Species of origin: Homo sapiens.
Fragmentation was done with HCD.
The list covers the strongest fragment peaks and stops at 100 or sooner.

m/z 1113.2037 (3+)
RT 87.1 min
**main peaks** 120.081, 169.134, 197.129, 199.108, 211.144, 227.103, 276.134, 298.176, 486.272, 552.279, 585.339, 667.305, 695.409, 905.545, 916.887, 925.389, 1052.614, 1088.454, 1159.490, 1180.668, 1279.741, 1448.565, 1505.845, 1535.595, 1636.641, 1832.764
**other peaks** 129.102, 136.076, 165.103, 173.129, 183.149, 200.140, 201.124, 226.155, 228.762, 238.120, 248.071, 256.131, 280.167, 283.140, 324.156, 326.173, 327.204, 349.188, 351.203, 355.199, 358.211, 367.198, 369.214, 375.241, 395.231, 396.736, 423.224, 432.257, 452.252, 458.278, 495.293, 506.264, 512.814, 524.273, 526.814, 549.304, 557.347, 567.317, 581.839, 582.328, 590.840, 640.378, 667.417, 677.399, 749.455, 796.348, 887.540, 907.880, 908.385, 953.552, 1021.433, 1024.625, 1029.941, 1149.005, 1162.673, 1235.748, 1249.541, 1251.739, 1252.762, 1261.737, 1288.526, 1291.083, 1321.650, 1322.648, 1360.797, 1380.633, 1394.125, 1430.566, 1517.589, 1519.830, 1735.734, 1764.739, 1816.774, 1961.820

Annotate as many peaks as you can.
imm(F): 120.081
imm(Y): 136.076
VP-CO internal: 169.134
SI-CO internal: 173.129
IP-CO internal: 183.149
VP internal: 197.129
PT internal: 199.108
SI internal: 201.124
IP internal: 211.144
b2: 226.155
PE internal: 227.103
PAS-H2O internal: 238.120
SC[+57.0215] internal: 248.071
PAS internal: 256.131
FQ internal: 276.134
SIP-H2O internal: 280.167
SIP internal: 298.176
PEP internal: 324.156
VPE internal: 326.173
b3: 327.204
PLF internal: 358.211
PTPA internal: 367.198
PASI internal: 369.214
b8^2+: 396.736
VPEP internal: 423.224
PLFQ internal: 486.272
b5: 495.293
PEPVT internal: 524.273
b10^2+: 526.814
y4: 552.279
PTPASI internal: 567.317
b11-H2O^2+: 581.839
b6: 582.328
PLFQV internal: 585.339
b11^2+: 590.840
b12^2+: 640.378
y5: 667.305
a7: 667.417
b7-H2O: 677.399
b7: 695.409
y6: 796.348
b9-H2O: 887.540
b9: 905.545
y15-H2O^2+: 907.880
y15-H2O^2+ iso1: 908.385
y15^2+: 916.887
y7: 925.389
a10: 1024.625
y17^2+: 1029.941
b10: 1052.614
y8: 1088.454
y9: 1159.490
b11-H2O: 1162.673
b11: 1180.668
a12: 1251.739
b12-H2O: 1261.737
b12: 1279.741
y10: 1288.526
y11-H2O: 1430.566
y11: 1448.565
b14: 1505.845
y12-H2O: 1517.589
y12: 1535.595
y13: 1636.641
y15: 1832.764
y16: 1961.820

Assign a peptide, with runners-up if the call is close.
KPTPASIPLFQVPEPVTSC[+57.0215]EAYEEDRETF (confidence 99%)

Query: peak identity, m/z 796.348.
Assignment for m/z 796.348: y6, i.e. the last 6 residues (EDRETF), charge 1+.